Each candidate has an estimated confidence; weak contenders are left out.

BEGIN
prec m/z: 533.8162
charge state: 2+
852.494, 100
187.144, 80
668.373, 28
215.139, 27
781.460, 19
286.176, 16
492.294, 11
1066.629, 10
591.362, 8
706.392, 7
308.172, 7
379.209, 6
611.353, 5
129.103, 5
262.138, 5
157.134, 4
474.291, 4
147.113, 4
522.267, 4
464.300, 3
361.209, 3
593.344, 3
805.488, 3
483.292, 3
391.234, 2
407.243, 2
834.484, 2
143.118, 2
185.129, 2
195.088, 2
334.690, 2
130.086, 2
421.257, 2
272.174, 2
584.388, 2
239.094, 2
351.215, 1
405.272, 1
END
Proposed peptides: {"TIAIGHIVDK": "99%"}
Modifications: none; Elemental formula: C48H83N13O14; Mass error: -0.4 ppm; Matched intensity: 89%; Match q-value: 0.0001
Ions assigned: 129.103 y1-H2O, 130.086 y1-NH3, 147.113 y1, 157.134 internal IA-CO, 185.129 internal IA, 187.144 a2, 195.088 internal GH, 215.139 b2, 262.138 y2, 286.176 b3, 308.172 internal IGH, 334.690 y6++, 361.209 y3, 379.209 internal AIGH, 391.234 y7++, 407.243 internal GHIV, 421.257 internal IGHI, 474.291 y4, 483.292 y9++, 593.344 b6, 611.353 y5, 668.373 y6, 781.460 y7, 805.488 b8, 834.484 y8-H2O, 852.494 y8, 1066.629 precursor

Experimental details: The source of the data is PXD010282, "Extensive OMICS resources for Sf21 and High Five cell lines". The study's record names Spodoptera frugiperda and Trichoplusia ni. Sample details: strain: High Five; material: cells; extract: tryptic peptides, high pH reversed-phase prefractionated; method: MaxQuant Andromeda peak list, HCD FTMS. The proteins were cleaved with trypsin. Note that fragments of known charge are reported as if singly charged.